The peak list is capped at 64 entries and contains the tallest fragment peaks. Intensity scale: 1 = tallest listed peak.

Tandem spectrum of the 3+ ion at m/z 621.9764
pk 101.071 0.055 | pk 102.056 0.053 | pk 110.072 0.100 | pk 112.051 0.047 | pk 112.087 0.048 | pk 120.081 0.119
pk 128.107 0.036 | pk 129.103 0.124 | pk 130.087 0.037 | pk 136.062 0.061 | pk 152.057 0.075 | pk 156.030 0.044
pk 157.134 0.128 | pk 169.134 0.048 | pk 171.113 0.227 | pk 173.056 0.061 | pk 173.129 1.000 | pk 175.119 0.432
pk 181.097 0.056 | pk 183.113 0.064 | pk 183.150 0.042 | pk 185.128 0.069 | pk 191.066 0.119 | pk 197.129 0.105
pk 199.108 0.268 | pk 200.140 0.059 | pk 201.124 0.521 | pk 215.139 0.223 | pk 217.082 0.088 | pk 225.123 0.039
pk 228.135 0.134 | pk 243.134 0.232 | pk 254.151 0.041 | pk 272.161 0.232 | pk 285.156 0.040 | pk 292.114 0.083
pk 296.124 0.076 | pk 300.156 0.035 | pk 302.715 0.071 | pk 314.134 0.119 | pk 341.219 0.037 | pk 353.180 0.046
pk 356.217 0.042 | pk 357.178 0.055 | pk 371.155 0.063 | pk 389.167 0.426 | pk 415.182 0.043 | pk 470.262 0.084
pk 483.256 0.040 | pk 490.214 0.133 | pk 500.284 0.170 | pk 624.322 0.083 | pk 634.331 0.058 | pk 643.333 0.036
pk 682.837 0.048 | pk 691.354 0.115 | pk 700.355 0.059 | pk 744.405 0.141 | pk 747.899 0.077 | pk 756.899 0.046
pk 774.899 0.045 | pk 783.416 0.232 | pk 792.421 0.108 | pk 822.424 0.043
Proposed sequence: unidentified
Precursor neutral mass: 1862.907 Da

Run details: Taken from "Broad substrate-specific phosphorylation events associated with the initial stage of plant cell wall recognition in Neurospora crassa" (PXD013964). Origin (species): Neurospora crassa. Recorded for this sample: strain: FGSC 2489; genotype: wild type; medium: Vogel's salts, pre-grown on 2% sucrose; treatment: D-glucose; dose: 2 mM; time: 2 minute; extract: IMAC phosphopeptide enrichment. Instrument used: Q Exactive.